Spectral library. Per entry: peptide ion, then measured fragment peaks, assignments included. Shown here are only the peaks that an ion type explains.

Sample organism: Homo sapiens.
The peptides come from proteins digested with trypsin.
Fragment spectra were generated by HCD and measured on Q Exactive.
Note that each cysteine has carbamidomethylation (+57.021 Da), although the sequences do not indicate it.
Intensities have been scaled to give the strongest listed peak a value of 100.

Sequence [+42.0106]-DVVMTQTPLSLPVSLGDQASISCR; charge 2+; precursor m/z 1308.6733
187.1077	4	int VS
211.1441	2	int PL
230.1128	4	int TQ
280.1652	5	int PLS-H2O
298.1758	5	int PLS
328.1865	17	a3
405.1537	2	y3-NH3
422.1815	9	y3
535.2656	4	y4
622.3011	8	y5
693.3331	4	y6
803.3802	3	y7-H2O
804.3692	5	y7-NH3
821.3924	37	y7
993.4409	11	y9
1106.5265	4	y10
1193.5563	10	y11
1371.6653	3	y13-H2O
1372.6581	5	y13-NH3
1389.6809	53	y13
1502.7638	9	y14
1589.7952	12	y15
1702.8665	3	y16
1781.9326	7	y17-H2O
1782.9215	10	y17-H2O M+1
1799.9325	100	y17
ID confidence: probable, 90%

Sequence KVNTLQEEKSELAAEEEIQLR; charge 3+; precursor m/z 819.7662
198.0868	10	int NT-H2O
215.1407	5	int TL
216.0981	7	int NT
217.0820	7	int SE
242.1489	8	int LQ
416.2607	11	y3
529.3456	22	y4
538.3371	8	b5-H2O
570.8007	8	b10-NH3++
658.3853	27	y5
787.4333	45	y6
916.4795	56	y7
942.4781	29	b8
987.5090	100	y8
1058.5530	84	y9
1171.6377	21	y10
1300.6707	10	y11
1387.7130	35	y12
1515.8116	10	y13
ID confidence: secure, 99%

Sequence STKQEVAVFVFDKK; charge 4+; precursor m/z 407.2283
189.0871	12	b2
219.1492	87	int VF-CO
230.1496	8	int TK
244.1290	41	int DK
247.1441	48	int VF
257.1603	9	int KQ
257.1975	15	y2-H2O
258.1082	12	int QE
263.1018	7	int FD
275.2078	97	y2
318.1804	16	int AVF
358.2091	8	int TKQ
362.1723	17	int VFD
368.1931	7	int KQE-H2O
372.2249	7	y3-H2O
386.2024	12	int KQE
390.2348	36	y3
391.1953	17	int FDK
392.2265	8	y6++
427.2306	16	b4-H2O
428.2173	13	b4-NH3
441.7576	7	y7++
445.2390	24	b4
519.2950	11	y4-H2O
537.3029	100	y4
574.2822	54	b5
636.3713	68	y5
655.3615	12	y11++
673.3503	8	b6
744.3881	25	b7
783.4393	79	y6
843.4555	8	b8
882.5118	8	y7
ID confidence: secure, 99%

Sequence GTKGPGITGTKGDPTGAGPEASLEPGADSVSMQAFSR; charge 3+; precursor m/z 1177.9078
227.1028	4	int PE
262.1539	2	y2
269.1610	2	b3-H2O
284.1242	2	int GPE
298.1386	4	int PEA
325.1886	2	int GPGI
326.1844	4	b4-H2O
327.1666	2	b4-NH3
341.1467	3	int PGAD
344.1921	4	b4
355.1617	2	int AGPE
409.2172	2	y3
428.1743	3	int PGADS
480.2552	3	y4
583.3580	3	a7
593.3396	3	b7-H2O
608.3153	2	y5
611.3500	3	b7
676.8206	6	y13++
694.3793	3	b8-H2O
712.3978	8	b8
739.3535	3	y6
826.3877	17	y7
960.4772	3	b22-H2O++
1012.4834	28	y9
1090.5415	3	b24++
1127.5156	9	y10
1170.6104	8	b13
1198.5601	3	y11
1255.5782	7	y12
1267.6521	3	b14
1352.6273	100	y13
1463.6571	4	y14-H2O
1481.6924	14	y14
1496.7727	4	b17
1553.7786	4	b18
1594.7576	9	y15
1681.7930	3	y16
ID confidence: secure, 99%

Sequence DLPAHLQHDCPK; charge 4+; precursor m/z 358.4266
181.1086	7	int AH-CO
201.1233	100	a2
209.1032	27	int AH
223.1557	9	int HL-CO
226.1555	9	y2-H2O
244.1656	28	y2
251.1502	9	int HL
253.0934	5	int HD
306.1563	11	int PAH
322.1884	9	int AHL
328.6444	7	y5++
345.5000	5	y8+++
369.1776	6	y9+++
379.2086	5	int HLQ
381.1511	3	int QHD
383.6686	5	y6-H2O++
384.1627	5	y6-NH3++
387.1693	3	y3-NH3
401.5294	14	y10+++
404.1967	16	y3
413.1244	8	int HDC
419.2413	3	int LPAH
449.2170	5	y7++
494.2374	4	int LQHD
517.7452	17	y8++
519.2225	17	y4
547.2990	4	int PAHLQ
553.2670	12	y9++
656.2798	19	y5
766.3240	5	y6-H2O
784.3431	9	y6
897.4243	16	y7
ID confidence: secure, 99%

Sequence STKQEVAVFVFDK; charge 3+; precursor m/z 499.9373
189.0867	10	b2
212.1404	3	int TK-H2O
219.1492	64	int VF-CO
230.1507	3	int TK
244.1289	4	y2-H2O
247.1444	49	int VF
257.1607	4	int KQ
258.1089	9	int QE
262.1402	60	y2
263.1031	9	int FD
299.1736	3	b3-H2O
317.1843	3	b3
318.1817	22	int AVF
339.1654	3	int QEV-H2O
346.2119	8	int VFV
357.1767	10	int QEV
362.1746	4	int VFD
368.1942	5	int KQE-H2O
386.2036	8	int KQE
394.2119	3	int FVF
409.2089	100	y3
417.2504	4	int VAVF
427.2314	11	b4-H2O
428.2155	5	b4-NH3
445.2411	24	b4
485.2749	4	int KQEV
487.2580	4	b9-NH3++
508.2776	50	y4
557.2596	10	b5-NH3
574.2838	39	b5
655.3458	66	y5
673.3489	17	b6
726.3757	4	b7-H2O
744.3859	15	b7
754.4130	21	y6
825.4435	18	y7
ID confidence: secure, 99%